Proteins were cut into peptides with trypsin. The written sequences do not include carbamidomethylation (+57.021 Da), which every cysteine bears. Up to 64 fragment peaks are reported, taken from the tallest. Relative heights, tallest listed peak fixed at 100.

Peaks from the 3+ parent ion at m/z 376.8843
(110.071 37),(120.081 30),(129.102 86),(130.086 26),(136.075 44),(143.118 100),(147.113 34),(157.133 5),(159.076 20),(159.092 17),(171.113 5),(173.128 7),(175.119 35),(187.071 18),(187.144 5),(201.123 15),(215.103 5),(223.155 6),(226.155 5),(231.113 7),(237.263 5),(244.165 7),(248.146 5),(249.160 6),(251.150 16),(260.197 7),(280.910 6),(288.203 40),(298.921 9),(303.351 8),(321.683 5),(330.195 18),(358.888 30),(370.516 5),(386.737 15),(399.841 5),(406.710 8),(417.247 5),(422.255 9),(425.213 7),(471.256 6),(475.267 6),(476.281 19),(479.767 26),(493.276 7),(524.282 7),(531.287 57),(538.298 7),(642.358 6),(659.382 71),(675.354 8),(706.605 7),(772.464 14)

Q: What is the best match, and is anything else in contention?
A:
  AVDAIKNELR (confidence 0.99)

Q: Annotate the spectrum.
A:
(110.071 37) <?>,(120.081 30) <?>,(129.102 86) <?>,(130.086 26) <?>,(136.075 44) <?>,(143.118 100) <a2>,(147.113 34) <?>,(157.133 5) <?>,(159.076 20) <int. DA-CO>,(159.092 17) <?>,(171.113 5) <b2>,(173.128 7) <?>,(175.119 35) <y1>,(187.071 18) <int. DA>,(187.144 5) <?>,(201.123 15) <?>,(215.103 5) <int. VD>,(223.155 6) <?>,(226.155 5) <?>,(231.113 7) <?>,(237.263 5) <?>,(244.165 7) <?>,(248.146 5) <?>,(249.160 6) <?>,(251.150 16) <?>,(260.197 7) <?>,(280.910 6) <?>,(288.203 40) <y2>,(298.921 9) <?>,(303.351 8) <?>,(321.683 5) <y5-NH3++>,(330.195 18) <y5++>,(358.888 30) <?>,(370.516 5) <?>,(386.737 15) <y6++>,(399.841 5) <?>,(406.710 8) <?>,(417.247 5) <y3>,(422.255 9) <y7++>,(425.213 7) <?>,(471.256 6) <y8-NH3++>,(475.267 6) <?>,(476.281 19) <?>,(479.767 26) <y8++>,(493.276 7) <?>,(524.282 7) <?>,(531.287 57) <y4>,(538.298 7) <?>,(642.358 6) <y5-NH3>,(659.382 71) <y5>,(675.354 8) <?>,(706.605 7) <?>,(772.464 14) <y6>

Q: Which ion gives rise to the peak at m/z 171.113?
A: The peak at m/z 171.113 belongs to b2, i.e. the first 2 residues (AV), charge 1+.

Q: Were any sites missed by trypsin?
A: 1 found, after K6.